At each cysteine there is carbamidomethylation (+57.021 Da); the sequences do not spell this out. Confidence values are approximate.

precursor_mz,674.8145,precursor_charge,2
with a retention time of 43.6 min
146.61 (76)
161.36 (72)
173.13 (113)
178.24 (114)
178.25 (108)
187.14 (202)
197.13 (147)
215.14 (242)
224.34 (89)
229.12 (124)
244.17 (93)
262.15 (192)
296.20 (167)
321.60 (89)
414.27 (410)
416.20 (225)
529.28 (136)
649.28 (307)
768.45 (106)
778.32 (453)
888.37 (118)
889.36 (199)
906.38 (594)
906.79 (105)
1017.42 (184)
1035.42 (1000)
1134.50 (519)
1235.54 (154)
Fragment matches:
| m/z | ion |
|---|---|
| 262.15 | y_2+ +SR |
| 649.28 | y_5+ +EEE |
| 778.32 | y_6+ +E |
| 906.38 | y_7+ +Q |
| 1035.42 | y_8+ +E |
| 1134.50 | y_9+ +V |
| 1235.54 | y_10+ +T |
| 215.14 | b_2+ +LT |
| 888.37 | y_7-H2O+ |
| 889.36 | y_7-NH3+ |
| 1017.42 | y_8-H2O+ |
| 197.13 | b_2-H2O+ |
| 296.20 | b_3-H2O+ |
| 187.14 | a_2+ |
| 229.12 | int VE |
Ranking:
  LTVEQEEEESR | 99%
Mods: none; Molecular formula: C54H89N15O25; Theoretical neutral mass: 1347.6154 Da; Error: -0.7 ppm; Cleavages seen: 7 of 10; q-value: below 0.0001; Neutral mass: 1347.614 Da

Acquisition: Sample species: Caenorhabditis elegans. The proteins underwent trypsin digestion. Which instrument and fragmentation? Orbitrap Fusion Lumos and HCD.